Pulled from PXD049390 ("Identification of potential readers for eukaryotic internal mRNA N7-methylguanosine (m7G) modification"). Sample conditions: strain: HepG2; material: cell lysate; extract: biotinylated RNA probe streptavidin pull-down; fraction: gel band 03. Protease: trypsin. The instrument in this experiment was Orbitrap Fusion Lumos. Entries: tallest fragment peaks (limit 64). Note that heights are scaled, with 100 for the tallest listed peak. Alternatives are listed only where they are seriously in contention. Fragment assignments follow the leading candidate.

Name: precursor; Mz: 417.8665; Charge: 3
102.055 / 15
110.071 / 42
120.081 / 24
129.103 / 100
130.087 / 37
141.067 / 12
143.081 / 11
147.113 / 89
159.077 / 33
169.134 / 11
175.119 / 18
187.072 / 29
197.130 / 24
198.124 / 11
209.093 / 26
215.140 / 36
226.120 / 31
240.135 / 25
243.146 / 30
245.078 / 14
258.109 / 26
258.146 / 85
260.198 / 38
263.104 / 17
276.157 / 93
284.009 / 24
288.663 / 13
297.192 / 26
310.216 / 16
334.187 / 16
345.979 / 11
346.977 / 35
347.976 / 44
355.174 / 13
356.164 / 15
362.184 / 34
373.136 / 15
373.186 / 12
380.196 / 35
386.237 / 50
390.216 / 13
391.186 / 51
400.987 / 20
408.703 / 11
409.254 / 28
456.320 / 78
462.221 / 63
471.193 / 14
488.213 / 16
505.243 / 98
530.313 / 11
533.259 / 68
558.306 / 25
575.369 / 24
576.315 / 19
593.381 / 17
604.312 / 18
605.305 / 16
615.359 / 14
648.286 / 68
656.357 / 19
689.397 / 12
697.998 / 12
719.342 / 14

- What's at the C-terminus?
  Lysine, written K.

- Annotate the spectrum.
  147.11 y1+, 276.16 y2+, 391.19 y3+, 462.22 y4+, 533.26 y5+, 648.29 y6+, 243.15 b2+, 390.22 b3+, 505.24 b4+, 604.31 b5+, 719.34 b6+, 129.10 y1-H2O+, 130.09 y1-NH3+, 258.15 y2-H2O+, 226.12 b2-NH3+, 373.19 b3-NH3+, 488.21 b4-NH3+, 576.32 a5+, 143.08 internal AA, 159.08 internal DA-CO, 187.07 internal DA, 245.08 internal DE, 258.11 internal DAA, 263.10 internal FD, 373.14 internal DAAD, 102.06 imm E, 120.08 imm F

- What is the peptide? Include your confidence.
  NKFDVDAADEK (prob. 99%)

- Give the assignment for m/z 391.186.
  mz=391.186; ion=y3+; description=the last 3 residues (DEK), charge 1+